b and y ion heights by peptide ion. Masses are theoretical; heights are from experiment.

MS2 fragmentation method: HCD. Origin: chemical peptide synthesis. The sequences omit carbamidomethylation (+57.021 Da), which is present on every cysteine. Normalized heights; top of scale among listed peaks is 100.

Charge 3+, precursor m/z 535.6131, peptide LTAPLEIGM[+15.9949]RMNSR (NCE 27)
175.119 | 2 y1 / 215.139 | 17 b2 / 254.121 | 1 y4^2 / 286.176 | 1 b3 / 383.229 | 1 b4 /
434.200 | 3 y7^2 / 490.742 | 6 y8^2 / 555.263 | 9 y9^2 / 611.805 | 13 y10^2 / 615.323 | 1 b11^2 /
660.332 | 99 y11^2 / 672.344 | 1 b12^2 / 695.850 | 100 y12^2 / 746.374 | 49 y13^2

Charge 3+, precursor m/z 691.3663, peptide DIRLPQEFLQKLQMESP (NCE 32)
116.071 | 100 y1 / 203.103 | 48 y2 / 229.118 | 10 b2 / 298.182 | 2 b5^2 / 362.211 | 6 b6^2 /
385.219 | 8 b3 / 426.732 | 11 b7^2 / 498.303 | 18 b4 / 500.267 | 6 b8^2 / 556.809 | 3 b9^2 /
723.415 | 11 b6 / 741.427 | 7 b12^2 / 805.457 | 12 b13^2 / 832.423 | 3 y7 / 852.457 | 20 b7 /
870.977 | 5 b14^2 / 979.014 | 3 b16^2 / 999.526 | 17 b8 / 1112.610 | 11 b9 / 1240.668 | 16 b10

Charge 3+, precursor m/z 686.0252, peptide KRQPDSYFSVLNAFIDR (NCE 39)
175.119 | 100 y1 / 207.135 | 3 b3^2 / 285.203 | 5 b2 / 290.146 | 9 y2 / 313.174 | 8 b5^2 /
356.690 | 6 b6^2 / 403.230 | 17 y3 / 413.262 | 5 b3 / 424.735 | 12 y7^2 / 438.222 | 6 b7^2 /
511.756 | 4 b8^2 / 550.298 | 31 y4 / 555.272 | 10 b9^2 / 604.807 | 4 b10^2 / 621.336 | 38 y5 /
625.342 | 20 b5 / 712.374 | 15 b6 / 735.378 | 97 y6 / 848.462 | 75 y7 / 875.437 | 17 b7 /
947.531 | 17 y8 / 1022.505 | 9 b8 / 1034.563 | 30 y9 / 1109.537 | 10 b9 / 1181.631 | 11 y10 /
1208.606 | 4 b10

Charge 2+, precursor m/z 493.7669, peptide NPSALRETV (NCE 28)
118.086 | 14 y1 / 212.103 | 22 b2 / 219.134 | 8 y2 / 299.135 | 3 b3 / 309.184 | 1 y5^2 /
320.182 | 1 b6^2 / 344.703 | 1 y6^2 / 348.177 | 2 y3 / 370.172 | 2 b4 / 384.704 | 1 b7^2 /
435.227 | 6 b8^2 / 436.745 | 100 y8^2 / 483.256 | 1 b5 / 504.278 | 19 y4 / 617.362 | 34 y5 /
639.357 | 2 b6 / 688.399 | 46 y6 / 768.400 | 3 b7 / 775.431 | 57 y7 / 869.448 | 2 b8 /
872.484 | 7 y8